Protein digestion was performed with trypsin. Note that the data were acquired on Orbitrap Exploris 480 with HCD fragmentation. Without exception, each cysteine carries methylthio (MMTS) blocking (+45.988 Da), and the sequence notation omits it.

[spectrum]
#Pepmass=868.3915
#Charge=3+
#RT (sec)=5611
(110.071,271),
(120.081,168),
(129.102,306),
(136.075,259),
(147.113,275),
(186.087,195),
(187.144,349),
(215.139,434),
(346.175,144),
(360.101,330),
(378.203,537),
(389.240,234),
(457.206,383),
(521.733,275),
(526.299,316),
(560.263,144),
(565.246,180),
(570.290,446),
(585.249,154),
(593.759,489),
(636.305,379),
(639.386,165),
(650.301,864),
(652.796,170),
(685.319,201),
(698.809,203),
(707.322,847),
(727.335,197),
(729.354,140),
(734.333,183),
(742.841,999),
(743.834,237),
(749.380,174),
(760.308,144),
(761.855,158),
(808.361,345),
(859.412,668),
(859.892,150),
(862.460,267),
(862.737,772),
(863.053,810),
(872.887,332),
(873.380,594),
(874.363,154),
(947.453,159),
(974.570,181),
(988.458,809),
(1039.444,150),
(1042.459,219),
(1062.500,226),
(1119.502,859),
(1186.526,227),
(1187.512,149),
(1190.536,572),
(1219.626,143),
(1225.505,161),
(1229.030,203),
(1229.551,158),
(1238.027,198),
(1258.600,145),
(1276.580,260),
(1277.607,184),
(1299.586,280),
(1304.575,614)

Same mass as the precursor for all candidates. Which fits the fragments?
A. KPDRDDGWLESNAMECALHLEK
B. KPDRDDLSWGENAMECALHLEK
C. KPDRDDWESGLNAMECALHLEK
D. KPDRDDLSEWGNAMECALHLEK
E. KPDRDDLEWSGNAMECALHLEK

Candidate C. Looking at matched b and y ions, we get 21 for A, 21 for B, 26 for C, 21 for D and 21 for E.

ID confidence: confident, 99%
Assigned peaks: 147.113 -> y1, 389.240 -> y3, 526.299 -> y4, 639.386 -> y5, 859.412 -> y7, 988.458 -> y8, 1119.502 -> y9, 1190.536 -> y10, 1304.575 -> y11, 652.796 -> y11^2, 1238.027 -> y21^2, 727.335 -> b6, 457.206 -> b7^2, 1042.459 -> b8, 521.733 -> b8^2, 565.246 -> b9^2, 1186.526 -> b10, 593.759 -> b10^2, 1299.586 -> b11, 650.301 -> b11^2, 707.322 -> b12^2, 742.841 -> b13^2, 808.361 -> b14^2, 872.887 -> b15^2, 1039.444 -> b18^2, 1229.030 -> b21^2, 129.102 -> y1-18, 585.249 -> b10-17^2, 698.809 -> b12-17^2, 734.333 -> b13-17^2, 186.087 -> int(NA), 110.071 -> Imm-H